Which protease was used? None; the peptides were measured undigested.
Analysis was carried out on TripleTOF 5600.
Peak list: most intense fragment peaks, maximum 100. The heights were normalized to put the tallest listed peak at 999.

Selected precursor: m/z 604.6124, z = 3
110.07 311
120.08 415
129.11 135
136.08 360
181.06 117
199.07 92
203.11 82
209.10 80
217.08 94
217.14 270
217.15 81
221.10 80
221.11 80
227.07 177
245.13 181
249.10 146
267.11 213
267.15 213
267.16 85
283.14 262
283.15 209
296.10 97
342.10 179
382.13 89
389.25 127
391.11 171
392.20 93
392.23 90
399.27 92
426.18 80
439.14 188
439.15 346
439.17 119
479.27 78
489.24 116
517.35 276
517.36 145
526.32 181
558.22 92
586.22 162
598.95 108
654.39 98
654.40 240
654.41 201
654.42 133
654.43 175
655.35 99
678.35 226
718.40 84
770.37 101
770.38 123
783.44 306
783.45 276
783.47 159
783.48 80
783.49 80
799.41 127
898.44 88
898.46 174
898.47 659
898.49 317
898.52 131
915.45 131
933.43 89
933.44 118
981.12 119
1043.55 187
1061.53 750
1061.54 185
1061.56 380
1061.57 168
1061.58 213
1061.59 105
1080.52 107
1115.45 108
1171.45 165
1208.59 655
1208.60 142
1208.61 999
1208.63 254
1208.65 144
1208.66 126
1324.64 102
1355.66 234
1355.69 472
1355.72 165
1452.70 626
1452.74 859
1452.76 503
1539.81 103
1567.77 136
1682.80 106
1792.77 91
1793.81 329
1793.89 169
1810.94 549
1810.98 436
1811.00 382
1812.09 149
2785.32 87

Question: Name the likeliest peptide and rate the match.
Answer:
#1 EDDPFFYDEHTLRK - 99%

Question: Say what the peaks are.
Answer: 517.35 y4+, 654.41 y5+, 783.44 y6+, 392.23 y6++, 898.47 y7+, 1061.54 y8+, 1208.60 y9+, 1355.66 y10+, 678.35 y10++, 1452.74 y11+, 1567.77 y12+, 1682.80 y13+, 399.27 y3-NH3+, 1043.55 y8-H2O+, 227.07 b2-H2O+, 342.10 b3-H2O+, 439.15 b4-H2O+, 586.22 b5-H2O+, 217.08 a2+, 598.95 precursor-NH3+++, 382.13 int. DEH, 392.20 int. PFF, 120.08 immonium F, 136.08 immonium Y